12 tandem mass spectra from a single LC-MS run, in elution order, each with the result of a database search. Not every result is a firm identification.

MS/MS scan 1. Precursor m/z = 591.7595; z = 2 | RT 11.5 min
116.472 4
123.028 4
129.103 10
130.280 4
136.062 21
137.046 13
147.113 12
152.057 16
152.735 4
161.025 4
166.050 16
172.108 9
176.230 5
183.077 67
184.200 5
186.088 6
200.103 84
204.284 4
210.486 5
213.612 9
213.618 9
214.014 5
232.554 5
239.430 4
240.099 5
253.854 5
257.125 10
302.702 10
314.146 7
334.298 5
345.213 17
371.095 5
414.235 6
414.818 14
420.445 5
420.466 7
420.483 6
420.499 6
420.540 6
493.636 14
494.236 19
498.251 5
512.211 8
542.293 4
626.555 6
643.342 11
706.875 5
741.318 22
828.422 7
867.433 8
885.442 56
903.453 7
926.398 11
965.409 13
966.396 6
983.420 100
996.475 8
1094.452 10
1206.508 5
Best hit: AQGGQTQS(+79.97)PTK (prob. 0.99)
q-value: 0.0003
From protein: Adenylyl cyclase-associated protein 2 (CAP2, P40123)
Position in protein: 294-304
Identified fragments: y1-H2O = 129.10, y1 = 147.11, a2 = 172.11, b2-NH3 = 183.08, internal QG = 186.09, b2 = 200.10, b3-NH3 = 240.10, b3 = 257.13, b4 = 314.15, y3 = 345.21, y4-H3PO4 = 414.24, y4 = 512.21, y5-H3PO4 = 542.29, y6-H3PO4 = 643.34, y6 = 741.32, y8-H3PO4 = 828.42, y9-H3PO4 = 885.44, y8 = 926.40, y9-H2O = 965.41, y9-NH3 = 966.40, y9 = 983.42, y10-NH3 = 1094.45

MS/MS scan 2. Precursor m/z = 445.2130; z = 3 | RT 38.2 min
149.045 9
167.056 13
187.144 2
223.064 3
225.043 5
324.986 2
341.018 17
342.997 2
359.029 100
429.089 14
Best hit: TLQNT(+79.97)PSLHSR (prob. 0.30); alternatively TLQNTPSLHS(+79.97)R (prob. 0.15); alternatively TLQNTPS(+79.97)LHSR (prob. 0.10); alternatively another sequence or form (prob. 0.45)
Identified fragments for the leading candidate: a2 = 187.14

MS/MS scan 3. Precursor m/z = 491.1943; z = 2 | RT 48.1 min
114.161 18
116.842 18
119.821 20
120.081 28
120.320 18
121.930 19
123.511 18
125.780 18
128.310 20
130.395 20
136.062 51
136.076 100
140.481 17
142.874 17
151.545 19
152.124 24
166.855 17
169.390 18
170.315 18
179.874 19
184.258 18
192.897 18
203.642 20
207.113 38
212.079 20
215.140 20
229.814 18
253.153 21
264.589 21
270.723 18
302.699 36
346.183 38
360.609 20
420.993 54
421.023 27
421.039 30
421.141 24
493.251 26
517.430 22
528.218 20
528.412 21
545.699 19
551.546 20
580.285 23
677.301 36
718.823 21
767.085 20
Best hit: AYS(+79.97)SFGGGR (prob. 0.75); alternatively AY(+79.97)SSFGGGR (prob. 0.15)
From protein: Eukaryotic translation initiation factor 4H (EIF4H, Q15056)
Position in protein: 11-19
Identified fragments for the leading candidate: imm(F) = 120.08, imm(Y) = 136.08, a2 = 207.11, y4 = 346.18, y5 = 493.25, y6 = 580.29

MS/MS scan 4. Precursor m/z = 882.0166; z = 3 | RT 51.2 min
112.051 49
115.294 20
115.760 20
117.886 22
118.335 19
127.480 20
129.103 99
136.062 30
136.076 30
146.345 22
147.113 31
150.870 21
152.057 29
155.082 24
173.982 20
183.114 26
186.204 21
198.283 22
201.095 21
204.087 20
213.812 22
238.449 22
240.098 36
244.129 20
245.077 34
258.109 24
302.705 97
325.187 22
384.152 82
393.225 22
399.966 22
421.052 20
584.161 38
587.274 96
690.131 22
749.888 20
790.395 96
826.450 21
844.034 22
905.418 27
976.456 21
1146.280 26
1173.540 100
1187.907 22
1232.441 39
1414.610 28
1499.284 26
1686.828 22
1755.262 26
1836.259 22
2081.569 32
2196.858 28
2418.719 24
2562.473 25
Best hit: EQLS(+79.97)ETEGSGEDEPGNDPSETTQK (prob. 0.60); alternatively another sequence or form (prob. 0.40)
Identified fragments: y1-H2O = 129.10, y1 = 147.11, b2-H2O = 240.10, b2 = 258.11, internal PGND = 384.15, y11++ = 587.27, y7 = 790.40, y8 = 905.42, y11 = 1173.54

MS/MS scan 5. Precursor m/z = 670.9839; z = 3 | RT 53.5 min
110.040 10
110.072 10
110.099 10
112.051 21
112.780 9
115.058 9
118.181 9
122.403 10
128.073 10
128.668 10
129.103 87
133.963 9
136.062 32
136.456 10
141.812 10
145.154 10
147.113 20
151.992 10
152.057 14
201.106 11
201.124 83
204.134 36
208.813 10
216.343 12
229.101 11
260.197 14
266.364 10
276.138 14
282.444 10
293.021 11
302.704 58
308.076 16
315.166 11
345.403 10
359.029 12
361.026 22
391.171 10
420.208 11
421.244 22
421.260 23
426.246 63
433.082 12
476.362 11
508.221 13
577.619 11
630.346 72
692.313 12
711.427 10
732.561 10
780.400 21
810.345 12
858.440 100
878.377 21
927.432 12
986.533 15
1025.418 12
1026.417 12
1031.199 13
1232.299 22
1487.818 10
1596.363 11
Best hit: SRLS(+79.97)PAGEM(+15.99)KPMPLSEGK (prob. 0.85); alternatively S(+79.97)RLSPAGEM(+15.99)KPMPLSEGK (prob. 0.15)
From protein: Bcl-2-like protein 13 (BCL2L13, Q9BXK5)
Position in protein: 441-458
Identified fragments for the leading candidate: y1-H2O = 129.10, y1 = 147.11, y2 = 204.13, y3-H2O = 315.17, y4 = 420.21, b4-H3PO4 = 426.25, y6 = 630.35, b6 = 692.31, b8-H3PO4 = 780.40, y8 = 858.44, b8 = 878.38, b9-H3PO4 = 927.43, y9 = 986.53, b9 = 1025.42, b9 isotope = 1026.42

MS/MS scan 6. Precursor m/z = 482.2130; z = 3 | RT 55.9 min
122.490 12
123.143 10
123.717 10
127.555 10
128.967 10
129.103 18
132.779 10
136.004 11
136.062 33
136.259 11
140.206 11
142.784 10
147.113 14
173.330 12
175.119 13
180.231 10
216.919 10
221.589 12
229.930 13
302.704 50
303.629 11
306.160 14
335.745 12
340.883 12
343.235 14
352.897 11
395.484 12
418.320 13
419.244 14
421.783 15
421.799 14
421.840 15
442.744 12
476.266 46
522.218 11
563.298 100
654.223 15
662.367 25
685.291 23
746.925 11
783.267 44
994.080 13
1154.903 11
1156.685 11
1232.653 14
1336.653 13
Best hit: S(+79.97)RSGEGEVSGLMR (prob. 0.55); alternatively SRS(+79.97)GEGEVSGLMR (prob. 0.45)
From protein: Transcription intermediary factor 1-beta (TRIM28, Q13263)
Position in protein: 471-483
Identified fragments for the leading candidate: y1 = 175.12, y2 = 306.16, y3 = 419.24, y4 = 476.27, y5 = 563.30, b6 = 654.22, y6 = 662.37, b7-H3PO4 = 685.29, b7 = 783.27

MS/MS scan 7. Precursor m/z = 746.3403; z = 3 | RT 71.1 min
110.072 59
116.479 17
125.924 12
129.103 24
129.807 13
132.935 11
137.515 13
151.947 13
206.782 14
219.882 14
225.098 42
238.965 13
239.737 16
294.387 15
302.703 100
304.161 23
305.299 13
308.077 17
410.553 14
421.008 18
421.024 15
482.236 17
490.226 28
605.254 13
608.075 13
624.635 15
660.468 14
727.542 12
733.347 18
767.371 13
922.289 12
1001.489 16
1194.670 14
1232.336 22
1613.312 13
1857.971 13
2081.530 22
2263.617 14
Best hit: HSSGIVADLSEQS(+79.97)LKDGEER (prob. 0.50); alternatively HSSGIVADLS(+79.97)EQSLKDGEER (prob. 0.40)
From protein: Protein phosphatase 1 regulatory subunit 7 (PPP1R7, Q15435)
Position in protein: 35-54
Identified fragments for the leading candidate: imm(H) = 110.07, b2 = 225.10, y2 = 304.16, b5 = 482.24, y4 = 490.23, y5 = 605.25, y6 = 733.35, b8 = 767.37, y19-H3PO4++ = 1001.49

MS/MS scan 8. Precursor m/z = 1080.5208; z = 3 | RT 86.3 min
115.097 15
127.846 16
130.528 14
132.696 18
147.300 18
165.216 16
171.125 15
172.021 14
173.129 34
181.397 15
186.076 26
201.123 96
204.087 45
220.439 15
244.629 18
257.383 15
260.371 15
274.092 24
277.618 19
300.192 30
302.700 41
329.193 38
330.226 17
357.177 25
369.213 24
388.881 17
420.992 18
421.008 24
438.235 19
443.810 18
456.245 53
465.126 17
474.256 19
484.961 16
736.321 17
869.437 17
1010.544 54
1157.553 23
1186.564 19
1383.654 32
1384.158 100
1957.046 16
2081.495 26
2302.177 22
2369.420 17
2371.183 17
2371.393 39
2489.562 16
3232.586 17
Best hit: TVVSSPGPGSGPGPGTTSGASS(+79.97)PARPATPLVPC(+57.02)R (prob. 0.30); alternatively TVVSSPGPGSGPGPGTTSGAS(+79.97)SPARPATPLVPC(+57.02)R (prob. 0.10); alternatively TVVSSPGPGSGPGPGTTS(+79.97)GASSPARPATPLVPC(+57.02)R (prob. 0.10); alternatively another sequence or form (prob. 0.50)
Identified fragments for the leading candidate: a2 = 173.13, b2 = 201.12, b3 = 300.19, internal PGTT = 357.18, b4-H2O = 369.21, b5-H2O = 456.25, b5 = 474.26, b10 = 869.44, y9 = 1010.54, y23++ = 1157.55, y29++ = 1383.65, y29++ isotope = 1384.16

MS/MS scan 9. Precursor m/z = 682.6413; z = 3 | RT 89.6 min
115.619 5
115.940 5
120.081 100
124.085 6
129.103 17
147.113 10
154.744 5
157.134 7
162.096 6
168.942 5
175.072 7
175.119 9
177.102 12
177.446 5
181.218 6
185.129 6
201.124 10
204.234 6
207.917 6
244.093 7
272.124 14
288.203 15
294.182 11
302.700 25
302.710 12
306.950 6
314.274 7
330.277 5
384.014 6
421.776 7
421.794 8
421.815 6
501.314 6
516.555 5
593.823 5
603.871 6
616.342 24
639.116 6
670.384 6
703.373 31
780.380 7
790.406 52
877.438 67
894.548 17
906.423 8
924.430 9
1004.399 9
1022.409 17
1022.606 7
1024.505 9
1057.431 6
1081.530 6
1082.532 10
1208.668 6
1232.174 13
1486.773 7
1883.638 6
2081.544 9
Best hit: LAQHNS(+79.97)FSGFSSSDNVLR (prob. 0.95); alternatively LAQHNSFS(+79.97)GFSSSDNVLR (prob. 0.05)
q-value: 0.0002
From protein: Raftlin-2 (RFTN2, Q52LD8)
Position in protein: 465-482
Identified fragments for the leading candidate: imm(F) = 120.08, a2 = 157.13, internal SS = 175.07, y1 = 175.12, b2 = 185.13, y2 = 288.20, y4 = 501.31, y5 = 616.34, y6 = 703.37, b7-H3PO4 = 780.38, y7 = 790.41, y8 = 877.44, b9-H3PO4 = 924.43, b9-H2O = 1004.40, b9 = 1022.41, y9 = 1024.51, y10 = 1081.53

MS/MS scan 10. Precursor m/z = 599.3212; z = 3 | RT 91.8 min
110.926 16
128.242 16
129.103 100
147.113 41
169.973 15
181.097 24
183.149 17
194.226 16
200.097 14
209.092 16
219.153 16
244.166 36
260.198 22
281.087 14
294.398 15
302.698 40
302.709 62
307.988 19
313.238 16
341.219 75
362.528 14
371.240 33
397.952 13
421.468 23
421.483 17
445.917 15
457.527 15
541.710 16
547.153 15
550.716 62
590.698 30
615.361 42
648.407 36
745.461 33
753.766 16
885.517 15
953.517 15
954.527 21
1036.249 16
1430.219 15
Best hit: LTRPFPTGT(+79.97)PPPLPPK (prob. 0.80); alternatively LTRPFPT(+79.97)GTPPPLPPK (prob. 0.15)
From protein: SH3-containing GRB2-like protein 3-interacting protein 1 (SGIP1, Q9BQI5)
Position in protein: 239-254
Identified fragments for the leading candidate: y1-H2O = 129.10, y1 = 147.11, y2 = 244.17, y3 = 341.22, b3 = 371.24, b5 = 615.36, y6 = 648.41, y7 = 745.46, y9-H3PO4 = 885.52, b9-H3PO4 = 953.52

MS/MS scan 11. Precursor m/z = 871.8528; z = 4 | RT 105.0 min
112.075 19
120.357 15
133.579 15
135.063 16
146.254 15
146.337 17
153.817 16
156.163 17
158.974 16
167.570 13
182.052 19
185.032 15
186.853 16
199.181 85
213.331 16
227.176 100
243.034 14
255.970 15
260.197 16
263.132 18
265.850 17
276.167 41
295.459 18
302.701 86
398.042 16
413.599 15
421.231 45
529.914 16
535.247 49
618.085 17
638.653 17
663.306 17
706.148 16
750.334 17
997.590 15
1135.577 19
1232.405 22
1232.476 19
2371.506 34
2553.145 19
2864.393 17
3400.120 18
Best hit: LLT(+79.97)PDEIKQS(+79.97)PDEFC(+57.02)HSDFEDASQGSDTR (prob. 0.25); alternatively LLTPDEIKQS(+79.97)PDEFC(+57.02)HS(+79.97)DFEDASQGSDTR (prob. 0.20); alternatively LLT(+79.97)PDEIKQSPDEFC(+57.02)HS(+79.97)DFEDASQGSDTR (prob. 0.10); alternatively another sequence or form (prob. 0.45)
Identified fragments for the leading candidate: a2 = 199.18, b2 = 227.18, y2 = 276.17, y5 = 535.25, y6 = 663.31, y7 = 750.33

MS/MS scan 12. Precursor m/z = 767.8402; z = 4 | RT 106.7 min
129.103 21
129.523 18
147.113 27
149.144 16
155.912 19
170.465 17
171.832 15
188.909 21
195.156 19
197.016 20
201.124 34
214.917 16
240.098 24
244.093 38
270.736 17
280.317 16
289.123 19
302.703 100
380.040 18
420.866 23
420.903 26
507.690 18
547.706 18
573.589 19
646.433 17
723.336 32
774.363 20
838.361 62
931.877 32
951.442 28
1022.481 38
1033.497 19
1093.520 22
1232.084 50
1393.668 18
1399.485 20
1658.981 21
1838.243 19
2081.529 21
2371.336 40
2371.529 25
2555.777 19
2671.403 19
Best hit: KSEPSS(+79.97)PDHGSSTIEQDLAALDAEM(+15.99)TQK (prob. 0.40); alternatively KS(+79.97)EPSSPDHGSSTIEQDLAALDAEM(+15.99)TQK (prob. 0.20); alternatively KSEPS(+79.97)SPDHGSSTIEQDLAALDAEM(+15.99)TQK (prob. 0.15); alternatively KSEPSSPDHGSS(+79.97)TIEQDLAALDAEM(+15.99)TQK (prob. 0.05); alternatively another sequence or form (prob. 0.20)
Identified fragments for the leading candidate: y1-H2O = 129.10, y1 = 147.11, y6 = 723.34, y7-CH4SO = 774.36, y7 = 838.36, b17++ = 931.88, y8 = 951.44, y9 = 1022.48, y10 = 1093.52

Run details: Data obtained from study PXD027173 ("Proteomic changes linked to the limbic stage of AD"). The biological source of the sample is Homo sapiens. Peptides were generated by digestion with trypsin. Note that the data were acquired on Q Exactive HF with HCD fragmentation.